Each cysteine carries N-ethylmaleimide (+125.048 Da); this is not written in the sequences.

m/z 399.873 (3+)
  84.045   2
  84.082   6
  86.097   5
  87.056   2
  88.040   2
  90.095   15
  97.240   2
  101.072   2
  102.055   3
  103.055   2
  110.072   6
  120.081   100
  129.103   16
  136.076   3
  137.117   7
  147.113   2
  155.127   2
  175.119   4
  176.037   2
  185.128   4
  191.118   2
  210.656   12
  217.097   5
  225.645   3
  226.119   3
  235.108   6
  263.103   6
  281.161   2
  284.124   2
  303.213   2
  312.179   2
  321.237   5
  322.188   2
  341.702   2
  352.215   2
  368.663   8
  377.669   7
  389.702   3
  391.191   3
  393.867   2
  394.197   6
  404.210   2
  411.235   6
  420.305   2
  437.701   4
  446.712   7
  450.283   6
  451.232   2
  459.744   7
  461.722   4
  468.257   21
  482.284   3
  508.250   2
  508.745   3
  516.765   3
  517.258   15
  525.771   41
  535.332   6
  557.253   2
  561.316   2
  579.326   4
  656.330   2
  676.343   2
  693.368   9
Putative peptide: FDNKNEFRK
Estimated probability: 99%
PTMs: none
Calculated monoisotopic mass: 1196.5938 Da
Share of listed intensity explained: 65%
Taxon: Drosophila melanogaster
Neutral mass: 1196.597 Da
Peak identities:
y1 147.113
y2 303.213
y3 450.283
y3++ 225.645
y4 579.326
y5 693.368
y6++ 411.235
y7++ 468.257
y8++ 525.771
b2 263.103
y1-H2O 129.103
y4-H2O 561.316
y4-H2O++ 281.161
y5-NH3 676.343
y7-NH3++ 459.744
y8-H2O++ 516.765
y8-NH3++ 517.258
a2 235.108
precursor-H2O+++ 393.867
precursor-NH3+++ 394.197
imm. E-H2O 84.045
imm. K-NH3 84.082
imm. N 87.056
imm. D 88.040
imm. E 102.055
imm. F 120.081

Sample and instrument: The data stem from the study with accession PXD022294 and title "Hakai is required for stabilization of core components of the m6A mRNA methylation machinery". Sampled organism(s): Drosophila melanogaster. Sample details: strain: S2R+; material: cells; silac mix: Hakai knockdown (heavy) vs lacZ control knockdown (light), forward. Digestion: trypsin. MS2 spectra: HCD, acquired on Q Exactive Plus.